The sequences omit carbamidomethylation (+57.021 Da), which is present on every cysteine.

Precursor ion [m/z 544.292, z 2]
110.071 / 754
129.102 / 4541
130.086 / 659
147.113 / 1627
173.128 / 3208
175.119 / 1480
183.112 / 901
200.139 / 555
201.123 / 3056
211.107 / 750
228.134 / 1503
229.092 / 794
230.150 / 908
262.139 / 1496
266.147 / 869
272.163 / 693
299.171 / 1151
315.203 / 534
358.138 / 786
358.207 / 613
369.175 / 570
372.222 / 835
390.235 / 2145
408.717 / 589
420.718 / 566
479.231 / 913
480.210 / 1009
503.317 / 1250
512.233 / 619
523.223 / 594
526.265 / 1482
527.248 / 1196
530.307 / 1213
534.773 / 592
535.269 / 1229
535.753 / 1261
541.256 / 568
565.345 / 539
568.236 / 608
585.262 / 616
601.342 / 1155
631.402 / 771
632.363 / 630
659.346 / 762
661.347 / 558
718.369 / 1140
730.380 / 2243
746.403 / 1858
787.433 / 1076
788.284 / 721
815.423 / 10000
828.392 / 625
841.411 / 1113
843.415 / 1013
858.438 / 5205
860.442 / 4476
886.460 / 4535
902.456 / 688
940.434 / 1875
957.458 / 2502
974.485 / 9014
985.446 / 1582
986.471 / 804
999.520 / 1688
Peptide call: INNNEIKDK - almost certain
Theoretical neutral mass: 1086.5669 Da | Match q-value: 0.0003 | Neutral mass: 1086.569 Da
Ions assigned: y1-H2O 129.102, y1-NH3 130.086, y1 147.113, a2 200.139, b2-NH3 211.107, b2 228.134, y2 262.139, internal NNE 358.138, y3-H2O 372.222, y3 390.235, y8-NH3 2+ 479.231, y4 503.317, b5-NH3 568.236, b5 585.262, y5 632.363, y6 746.403, y7-NH3 843.415, y7 860.442, y8-NH3 957.458, y8 974.485
Further peaks fit a co-eluting peptide: TKQEAGNIAR/2 at m/z 544.30, with y1 175.119, b2 230.150, b3 358.207, y5 530.307, y6 601.342, y7 730.380, y8 858.438

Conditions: The sample: organism: Cuerna striata; material: spermatostyles (pooled from several males); extract: SDS-PAGE gel slice, in-gel tryptic digest; fraction: gel slice 2. Proteins were cut into peptides with trypsin. Analysis was carried out on Orbitrap Fusion Lumos.